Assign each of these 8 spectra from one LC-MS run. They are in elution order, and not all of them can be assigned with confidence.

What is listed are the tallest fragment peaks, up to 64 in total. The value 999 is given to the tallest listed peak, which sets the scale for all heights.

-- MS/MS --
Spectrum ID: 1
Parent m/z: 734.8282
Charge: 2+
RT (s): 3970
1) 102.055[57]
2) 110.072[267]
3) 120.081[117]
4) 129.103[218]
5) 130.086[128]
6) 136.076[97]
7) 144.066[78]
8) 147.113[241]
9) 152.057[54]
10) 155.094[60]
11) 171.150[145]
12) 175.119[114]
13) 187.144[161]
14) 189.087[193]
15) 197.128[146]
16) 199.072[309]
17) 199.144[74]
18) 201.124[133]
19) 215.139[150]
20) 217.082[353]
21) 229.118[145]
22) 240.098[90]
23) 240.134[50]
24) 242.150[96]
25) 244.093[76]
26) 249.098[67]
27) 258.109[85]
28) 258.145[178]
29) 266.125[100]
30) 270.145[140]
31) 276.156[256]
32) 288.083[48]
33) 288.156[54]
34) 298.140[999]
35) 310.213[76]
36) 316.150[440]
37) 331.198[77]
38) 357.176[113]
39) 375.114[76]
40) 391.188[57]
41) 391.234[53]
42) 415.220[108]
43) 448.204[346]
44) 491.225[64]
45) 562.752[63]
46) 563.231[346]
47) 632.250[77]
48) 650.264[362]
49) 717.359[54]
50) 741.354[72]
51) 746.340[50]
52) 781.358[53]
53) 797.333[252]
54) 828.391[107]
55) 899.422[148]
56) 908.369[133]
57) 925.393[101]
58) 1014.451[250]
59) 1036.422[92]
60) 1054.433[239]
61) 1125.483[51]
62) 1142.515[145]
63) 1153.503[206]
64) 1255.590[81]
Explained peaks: 147.113 -> y1+, 276.156 -> y2+, 448.204 -> y4+, 563.231 -> y5+, 650.264 -> y6+, 797.333 -> y7+, 925.393 -> y8+, 1054.433 -> y9+, 1153.503 -> y10+, 217.082 -> b2+, 316.150 -> b3+, 415.220 -> b4+, 129.103 -> y1-H2O+, 130.086 -> y1-NH3+, 258.145 -> y2-H2O+, 632.250 -> y6-H2O+, 908.369 -> y8-NH3+, 1036.422 -> y9-H2O+, 199.072 -> b2-H2O+, 298.140 -> b3-H2O+, 189.087 -> a2+, 288.156 -> a3+, 171.150 -> int. VV-CO, 199.144 -> int. VV, 201.124 -> int. TV, 229.118 -> int. VE, 240.098 -> int. EQ-H2O, 258.109 -> int. EQ, 288.083 -> int. N(deam)GD, 357.176 -> int. VEQ, 375.114 -> int. SN(deam)GD, 102.055 -> imm. E, 120.081 -> imm. F
Peptide: DTVVEQFSN(deam)GDEK
Chance of being right: 99%
Mass error: +3.6 ppm; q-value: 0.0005; Precursor neutral mass: 1467.642 Da

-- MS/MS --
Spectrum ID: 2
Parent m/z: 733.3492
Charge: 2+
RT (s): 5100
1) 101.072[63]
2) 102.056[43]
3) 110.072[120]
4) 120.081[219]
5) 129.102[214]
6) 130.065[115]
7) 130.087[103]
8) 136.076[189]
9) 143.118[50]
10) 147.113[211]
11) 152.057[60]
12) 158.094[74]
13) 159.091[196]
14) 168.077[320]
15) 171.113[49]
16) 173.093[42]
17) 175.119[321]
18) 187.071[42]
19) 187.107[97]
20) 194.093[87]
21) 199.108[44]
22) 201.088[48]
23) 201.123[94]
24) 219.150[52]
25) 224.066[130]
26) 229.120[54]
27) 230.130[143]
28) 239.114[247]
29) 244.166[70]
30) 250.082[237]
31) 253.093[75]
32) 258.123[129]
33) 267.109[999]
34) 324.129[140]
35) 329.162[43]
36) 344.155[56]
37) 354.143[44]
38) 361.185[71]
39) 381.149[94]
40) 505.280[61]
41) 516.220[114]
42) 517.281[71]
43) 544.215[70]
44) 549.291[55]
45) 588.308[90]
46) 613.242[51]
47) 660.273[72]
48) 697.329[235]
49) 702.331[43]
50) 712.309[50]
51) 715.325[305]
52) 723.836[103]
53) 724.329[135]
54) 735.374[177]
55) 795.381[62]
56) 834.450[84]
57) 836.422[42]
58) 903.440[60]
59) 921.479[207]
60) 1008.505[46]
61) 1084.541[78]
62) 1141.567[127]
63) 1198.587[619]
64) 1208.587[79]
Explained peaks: 147.113 -> y1+, 549.291 -> y5+, 735.374 -> y6+, 836.422 -> y7+, 1008.505 -> y9+, 1208.587 -> y11+, 258.123 -> b2+, 329.162 -> b3+, 129.102 -> y1-H2O+, 130.087 -> y1-NH3+, 230.130 -> a2+, 102.056 -> imm. E, 159.091 -> imm. W
Peptide: WAAETATWTAETK
Chance of being right: 85%
Mass error: -3.2 ppm; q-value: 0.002; Precursor neutral mass: 1464.684 Da; Termini: one end was not made by the enzyme

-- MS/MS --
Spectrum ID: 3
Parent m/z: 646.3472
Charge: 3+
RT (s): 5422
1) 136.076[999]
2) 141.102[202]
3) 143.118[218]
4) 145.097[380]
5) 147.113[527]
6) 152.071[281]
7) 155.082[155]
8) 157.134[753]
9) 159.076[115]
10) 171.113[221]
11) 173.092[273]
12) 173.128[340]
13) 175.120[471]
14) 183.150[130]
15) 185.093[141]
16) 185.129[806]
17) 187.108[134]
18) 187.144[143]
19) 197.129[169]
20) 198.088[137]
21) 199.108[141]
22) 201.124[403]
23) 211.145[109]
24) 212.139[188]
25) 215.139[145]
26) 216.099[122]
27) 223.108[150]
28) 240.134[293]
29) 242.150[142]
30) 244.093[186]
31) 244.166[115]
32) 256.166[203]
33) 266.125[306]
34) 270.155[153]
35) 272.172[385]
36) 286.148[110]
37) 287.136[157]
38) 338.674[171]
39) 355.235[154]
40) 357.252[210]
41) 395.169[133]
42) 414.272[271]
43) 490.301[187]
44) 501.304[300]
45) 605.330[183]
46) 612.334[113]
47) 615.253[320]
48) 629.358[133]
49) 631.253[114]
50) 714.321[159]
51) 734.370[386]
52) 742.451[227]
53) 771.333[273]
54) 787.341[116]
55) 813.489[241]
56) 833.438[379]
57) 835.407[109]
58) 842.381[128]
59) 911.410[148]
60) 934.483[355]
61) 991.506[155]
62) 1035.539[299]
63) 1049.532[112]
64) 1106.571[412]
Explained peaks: 147.113 -> y1+, 835.407 -> y7+, 1049.532 -> y9+, 240.134 -> b2+, 338.674 -> b6++, 223.108 -> b2-NH3+, 212.139 -> a2+
Peptide: (+26)-VNLEGHVLTIEGHHEVK
Chance of being right: 25%
Precursor neutral mass: 1936.020 Da

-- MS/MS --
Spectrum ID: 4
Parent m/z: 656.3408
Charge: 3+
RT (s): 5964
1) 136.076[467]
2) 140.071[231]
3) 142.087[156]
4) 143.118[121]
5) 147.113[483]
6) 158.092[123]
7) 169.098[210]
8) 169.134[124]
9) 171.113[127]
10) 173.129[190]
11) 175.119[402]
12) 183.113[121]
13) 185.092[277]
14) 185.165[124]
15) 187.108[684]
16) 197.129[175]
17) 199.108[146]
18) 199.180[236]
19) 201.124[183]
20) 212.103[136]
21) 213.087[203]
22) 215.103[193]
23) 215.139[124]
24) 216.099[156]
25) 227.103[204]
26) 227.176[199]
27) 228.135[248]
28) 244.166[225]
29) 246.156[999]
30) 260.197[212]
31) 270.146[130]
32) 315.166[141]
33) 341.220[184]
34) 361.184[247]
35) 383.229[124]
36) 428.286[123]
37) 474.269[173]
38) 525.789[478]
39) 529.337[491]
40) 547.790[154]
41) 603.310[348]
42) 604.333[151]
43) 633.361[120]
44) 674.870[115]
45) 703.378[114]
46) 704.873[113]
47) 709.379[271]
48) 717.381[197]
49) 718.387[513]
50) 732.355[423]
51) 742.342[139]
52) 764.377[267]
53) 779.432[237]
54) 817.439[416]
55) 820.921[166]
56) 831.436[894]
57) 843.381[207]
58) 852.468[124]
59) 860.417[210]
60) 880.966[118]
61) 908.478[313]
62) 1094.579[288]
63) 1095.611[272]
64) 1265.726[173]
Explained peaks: 147.113 -> y1+, 260.197 -> y2+, 529.337 -> y5+, 779.432 -> y7+, 908.478 -> y8+, 1094.579 -> y9+, 547.790 -> y9++, 604.333 -> y10++, 704.873 -> y12++, 212.103 -> b2-H2O+, 213.087 -> b2-NH3+, 742.342 -> b7-H2O+, 270.146 -> int. PTA, 315.166 -> int. SLN, 383.229 -> int. PTAL, 136.076 -> imm. Y
Peptide: QTESLNSIK(cm)ESYPTALK
Chance of being right: 75%
Precursor neutral mass: 1966.001 Da

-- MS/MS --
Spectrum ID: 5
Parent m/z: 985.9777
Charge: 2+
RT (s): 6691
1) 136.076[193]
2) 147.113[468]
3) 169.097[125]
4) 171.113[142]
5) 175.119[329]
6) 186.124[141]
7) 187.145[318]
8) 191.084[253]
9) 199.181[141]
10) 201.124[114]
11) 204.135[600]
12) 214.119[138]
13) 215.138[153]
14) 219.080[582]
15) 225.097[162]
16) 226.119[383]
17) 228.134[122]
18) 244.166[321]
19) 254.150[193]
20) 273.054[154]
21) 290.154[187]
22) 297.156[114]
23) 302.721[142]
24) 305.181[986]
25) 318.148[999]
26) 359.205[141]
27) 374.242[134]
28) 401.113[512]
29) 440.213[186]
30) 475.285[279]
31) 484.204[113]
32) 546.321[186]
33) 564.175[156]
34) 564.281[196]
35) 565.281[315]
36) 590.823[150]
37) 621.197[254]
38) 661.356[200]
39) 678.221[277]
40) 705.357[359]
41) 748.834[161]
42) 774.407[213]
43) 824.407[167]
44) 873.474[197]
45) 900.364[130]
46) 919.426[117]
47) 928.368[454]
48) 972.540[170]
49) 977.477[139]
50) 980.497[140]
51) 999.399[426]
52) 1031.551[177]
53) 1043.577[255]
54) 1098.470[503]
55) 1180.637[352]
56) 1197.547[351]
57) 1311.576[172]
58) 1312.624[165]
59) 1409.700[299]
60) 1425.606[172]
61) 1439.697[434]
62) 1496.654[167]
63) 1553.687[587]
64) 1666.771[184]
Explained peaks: 147.113 -> y1+, 374.242 -> y3+, 661.356 -> y6+, 824.407 -> y7+, 980.497 -> y9+, 219.080 -> b2+, 318.148 -> b3+, 254.150 -> b3-CH4SO+, 191.084 -> a2+, 290.154 -> a3+, 136.076 -> imm. Y
Peptide: M(ox)AVVNPETMGVYGTENLK at M+2
Chance of being right: 75%
Precursor neutral mass: 1969.941 Da (M+2 peak)

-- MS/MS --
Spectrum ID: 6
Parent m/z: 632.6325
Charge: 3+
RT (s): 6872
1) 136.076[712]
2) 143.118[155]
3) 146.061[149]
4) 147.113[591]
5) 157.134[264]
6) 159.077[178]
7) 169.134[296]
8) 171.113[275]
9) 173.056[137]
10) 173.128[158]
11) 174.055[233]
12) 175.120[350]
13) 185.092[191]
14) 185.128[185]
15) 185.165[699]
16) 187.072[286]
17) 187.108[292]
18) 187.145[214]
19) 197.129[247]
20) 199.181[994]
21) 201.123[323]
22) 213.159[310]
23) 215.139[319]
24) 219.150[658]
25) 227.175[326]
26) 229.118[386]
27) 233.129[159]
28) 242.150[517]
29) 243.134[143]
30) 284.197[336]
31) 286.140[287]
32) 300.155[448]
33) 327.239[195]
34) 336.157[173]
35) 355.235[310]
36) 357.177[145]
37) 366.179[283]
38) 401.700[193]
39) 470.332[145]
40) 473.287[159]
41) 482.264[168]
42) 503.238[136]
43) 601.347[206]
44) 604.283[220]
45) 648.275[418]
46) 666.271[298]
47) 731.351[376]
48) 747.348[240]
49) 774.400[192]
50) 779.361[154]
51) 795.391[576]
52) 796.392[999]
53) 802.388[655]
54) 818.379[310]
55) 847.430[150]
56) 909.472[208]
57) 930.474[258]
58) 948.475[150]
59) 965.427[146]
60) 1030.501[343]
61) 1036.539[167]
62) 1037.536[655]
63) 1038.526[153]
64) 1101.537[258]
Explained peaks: 147.113 -> y1+, 666.271 -> y5+, 779.361 -> y6+, 965.427 -> y8+, 648.275 -> b5+, 747.348 -> b6+, 818.379 -> b7+
Peptide: RM(ox)SQEVAIDALGDEW(diox)K
Chance of being right: 30%
Precursor neutral mass: 1894.876 Da

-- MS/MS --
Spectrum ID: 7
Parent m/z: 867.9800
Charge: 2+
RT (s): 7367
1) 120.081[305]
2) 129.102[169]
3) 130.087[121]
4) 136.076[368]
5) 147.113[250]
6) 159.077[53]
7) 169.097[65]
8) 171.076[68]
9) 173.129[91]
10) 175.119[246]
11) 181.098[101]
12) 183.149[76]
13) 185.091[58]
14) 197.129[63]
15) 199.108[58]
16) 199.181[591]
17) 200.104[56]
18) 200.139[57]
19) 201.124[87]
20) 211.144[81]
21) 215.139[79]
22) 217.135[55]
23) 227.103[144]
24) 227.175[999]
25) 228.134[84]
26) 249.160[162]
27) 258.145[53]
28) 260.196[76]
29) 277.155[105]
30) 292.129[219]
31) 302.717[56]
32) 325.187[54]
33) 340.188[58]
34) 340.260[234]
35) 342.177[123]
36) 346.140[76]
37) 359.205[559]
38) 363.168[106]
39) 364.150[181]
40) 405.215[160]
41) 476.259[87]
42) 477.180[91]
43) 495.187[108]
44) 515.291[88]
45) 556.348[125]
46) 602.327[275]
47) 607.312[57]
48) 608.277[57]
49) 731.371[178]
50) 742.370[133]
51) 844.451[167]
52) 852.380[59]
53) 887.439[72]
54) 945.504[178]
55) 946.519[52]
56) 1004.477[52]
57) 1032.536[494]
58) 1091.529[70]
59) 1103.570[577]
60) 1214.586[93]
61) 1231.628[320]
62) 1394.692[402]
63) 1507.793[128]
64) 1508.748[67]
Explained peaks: 147.113 -> y1+, 260.196 -> y2+, 201.124 -> b2+, 258.145 -> b3+, 405.215 -> b4+, 1103.570 -> b10+, 1231.628 -> b11+, 129.102 -> y1-H2O+, 130.087 -> y1-NH3+, 1214.586 -> b11-NH3+, 607.312 -> b11-H2O++, 173.129 -> a2+, 120.081 -> imm. F, 136.076 -> imm. Y
Peptide: SIGFIGHYLDQSRLK at M+1
Chance of being right: 65%
Precursor neutral mass: 1733.945 Da (M+1 peak)

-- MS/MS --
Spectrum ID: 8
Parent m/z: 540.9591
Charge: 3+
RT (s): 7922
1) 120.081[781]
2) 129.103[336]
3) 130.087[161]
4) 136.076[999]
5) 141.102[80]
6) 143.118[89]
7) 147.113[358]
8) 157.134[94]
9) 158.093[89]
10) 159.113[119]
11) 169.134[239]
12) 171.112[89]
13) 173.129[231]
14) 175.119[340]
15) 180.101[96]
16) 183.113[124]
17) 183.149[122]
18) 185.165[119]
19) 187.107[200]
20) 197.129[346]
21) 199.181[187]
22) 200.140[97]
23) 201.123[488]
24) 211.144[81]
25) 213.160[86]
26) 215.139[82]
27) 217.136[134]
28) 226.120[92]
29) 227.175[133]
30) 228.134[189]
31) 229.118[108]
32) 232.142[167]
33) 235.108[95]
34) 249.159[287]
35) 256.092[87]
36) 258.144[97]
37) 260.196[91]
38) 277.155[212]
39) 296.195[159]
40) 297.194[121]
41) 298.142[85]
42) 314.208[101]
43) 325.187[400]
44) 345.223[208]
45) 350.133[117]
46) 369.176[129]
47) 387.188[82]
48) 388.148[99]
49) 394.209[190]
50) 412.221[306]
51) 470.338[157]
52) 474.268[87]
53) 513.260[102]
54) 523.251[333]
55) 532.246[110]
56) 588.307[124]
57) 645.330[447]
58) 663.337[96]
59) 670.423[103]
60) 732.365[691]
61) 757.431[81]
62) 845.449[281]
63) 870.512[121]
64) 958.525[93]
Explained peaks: 175.119 -> y1+, 232.142 -> y2+, 345.223 -> y3+, 474.268 -> y4+, 588.307 -> y5+, 645.330 -> y6+, 732.365 -> y7+, 845.449 -> y8+, 958.525 -> y9+, 277.155 -> b2+, 663.337 -> b6+, 158.093 -> y1-NH3+, 532.246 -> b5-H2O+, 249.159 -> a2+, 258.144 -> int. LSG, 296.195 -> int. SIL-H2O, 314.208 -> int. SIL, 350.133 -> int. YAN(deam), 387.188 -> int. AN(deam)SI, 388.148 -> int. SGNE, 136.076 -> imm. Y
Peptide: LYAN(deam)SILLSGNEIGR
Chance of being right: 95%
Mass error: +2.2 ppm; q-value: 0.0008; Precursor neutral mass: 1619.855 Da

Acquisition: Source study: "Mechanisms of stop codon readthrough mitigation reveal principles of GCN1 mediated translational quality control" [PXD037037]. The study's record names Caenorhabditis elegans and Homo sapiens. Worm lysates were used for GFP-Trap or UV-crosslinked biotinylated-probe mRNA pull-down. Bound proteins were digested on-bead with the iST kit (trypsin) and measured label-free on a Q Exactive HF. For digestion, trypsin was used. These are HCD spectra acquired on Q Exactive HF.